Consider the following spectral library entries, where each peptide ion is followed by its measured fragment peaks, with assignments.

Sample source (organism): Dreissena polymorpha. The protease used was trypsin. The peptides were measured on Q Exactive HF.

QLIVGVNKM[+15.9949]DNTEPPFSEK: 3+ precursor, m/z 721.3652
704.361 | 100 y6; 214.155 | 36 a2; 242.150 | 22 b2; 224.139 | 21 b2-H2O; 196.144 | 21; 197.128 | 20; 607.311 | 14 y5; 355.234 | 14 b3; 363.188 | 13 y3; 337.223 | 12 b3-H2O
686.356 | 11 y6-H2O; 226.119 | 11; 338.208 | 11 b3-NH3; 199.180 | 10 internal LI-CO; 576.267 | 10; 867.440 | 9; 558.255 | 8 internal PPFSE; 243.147 | 7 internal NK; 810.899 | 7; 352.683 | 7 y6 2+
1246.562 | 7 y11-CH4SO; 967.493 | 7; 934.450 | 6 y8; 1163.524 | 6 y10; 854.893 | 6 y15 2+; 227.176 | 6 internal LI; 833.401 | 5 y7; 510.260 | 5 y4; 436.289 | 5 b4-H2O; 310.212 | 5
175.119 | 5; 1048.487 | 5 y9; 494.299 | 5 b5-NH3; 258.144 | 5 y2-H2O; 185.164 | 4; 1310.540 | 4 y11; 296.196 | 4; 493.312 | 4 b5-H2O; 232.140 | 4; 847.432 | 4
Estimated confidence: 99%

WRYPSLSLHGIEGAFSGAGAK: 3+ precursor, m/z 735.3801
1003.538 | 100 b8; 975.544 | 91 a8; 1064.535 | 90 y12; 599.313 | 62 b10 2+; 894.426 | 45 y10; 765.391 | 44 y9; 175.119 | 38; 890.450 | 37 b7; 766.370 | 33; 275.172 | 30 y3
490.263 | 29 y6; 601.299 | 27 y13 2+; 1046.529 | 16 y12-H2O; 872.444 | 16 b7-H2O; 345.214 | 16; 750.368 | 15; 1140.581 | 15 b9; 403.226 | 15 y5; 748.880 | 14 b13 2+; 931.489 | 14 y19 2+
886.496 | 13; 784.904 | 13; 570.803 | 13 b9 2+; 195.088 | 13 internal HG; 641.857 | 12; 606.337 | 12; 1007.523 | 12 y11; 201.124 | 12 y2-NH3; 720.377 | 12 b12 2+; 848.455 | 11
159.091 | 11 imm(W); 637.327 | 11 y7; 218.149 | 11 y2; 1201.600 | 10 y13; 921.472 | 10; 223.108 | 10; 655.863 | 10 b11 2+; 303.213 | 10; 1018.524 | 10; 343.188 | 9 b2
Estimated confidence: 99%

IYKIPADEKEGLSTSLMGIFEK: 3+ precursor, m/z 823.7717
518.334 | 100 b4; 423.225 | 71 y3; 249.160 | 68 a2; 976.492 | 60 y18 2+; 292.166 | 44 internal YK; 1282.671 | 39 y12; 284.125 | 35 internal PAD; 405.252 | 34 b3; 277.154 | 33 b2; 1112.574 | 33 y10
593.328 | 32 y5; 413.164 | 32 internal PADE; 541.260 | 30 internal PADEK; 1411.712 | 30 y13; 258.144 | 29 y2-H2O; 724.364 | 29 y6; 840.410 | 26; 1113.562 | 24; 1025.532 | 22 y9; 652.291 | 20
500.324 | 20 b4-H2O; 175.119 | 20; 433.245 | 11; 276.155 | 11 y2; 1052.461 | 11; 1360.697 | 10; 1033.531 | 10; 1228.592 | 10; 385.167 | 10; 670.307 | 10 internal PADEKE
837.456 | 9 y7; 490.340 | 9 a4; 406.250 | 9; 240.135 | 8; 924.487 | 8 y8; 927.447 | 8; 1359.716 | 8; 204.086 | 8; 215.139 | 8; 542.253 | 7
Estimated confidence: 99%

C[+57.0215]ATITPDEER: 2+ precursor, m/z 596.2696
175.119 | 100 y1; 960.472 | 64 y8; 204.080 | 61 a2; 645.284 | 57 y5; 86.097 | 52 imm(L/I); 746.330 | 49 y6; 232.075 | 42 b2; 315.113 | 37 b3-H2O; 214.079 | 37; 333.123 | 35 b3
309.155 | 32; 433.205 | 29 y3; 129.102 | 25; 133.043 | 23 a1; 271.177 | 13; 702.307 | 13; 141.065 | 13; 859.405 | 12 y7; 511.241 | 11; 394.244 | 9
158.092 | 9 y1-NH3; 304.160 | 9 y2; 548.222 | 8 y4; 112.087 | 8 imm(R-NH3); 281.162 | 8; 579.326 | 8; 110.071 | 8; 916.451 | 8; 238.118 | 8; 628.253 | 8 y5-NH3
Estimated confidence: 99%